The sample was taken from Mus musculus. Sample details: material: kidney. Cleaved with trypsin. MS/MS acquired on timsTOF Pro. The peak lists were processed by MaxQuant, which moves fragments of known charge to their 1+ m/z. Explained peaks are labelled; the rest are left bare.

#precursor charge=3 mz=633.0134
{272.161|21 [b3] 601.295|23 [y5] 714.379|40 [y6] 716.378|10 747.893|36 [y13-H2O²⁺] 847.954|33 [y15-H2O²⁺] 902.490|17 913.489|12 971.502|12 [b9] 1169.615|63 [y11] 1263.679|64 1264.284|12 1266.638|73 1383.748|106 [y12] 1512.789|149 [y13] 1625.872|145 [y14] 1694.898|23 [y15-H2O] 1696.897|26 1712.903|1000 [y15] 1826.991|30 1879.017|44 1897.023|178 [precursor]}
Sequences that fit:
  AISLEK(hib)GEGLVLEHSTK [0.90]
Modified residues: hydroxyisobutyrylation on K6
Monoisotopic mass: 1896.0204 Da
Mass error: -1.1 ppm
Matched intensity: 86%
Bonds covered: 8 of 16
Source protein: Amino acid transporter heavy chain SLC3A1 (Slc3a1, Q91WV7)
Protein positions: 637-653
Observed mass: 1896.018 Da
Residues whose order the peaks leave open: A1-I2, G7-G9, L10-V11, E13-K17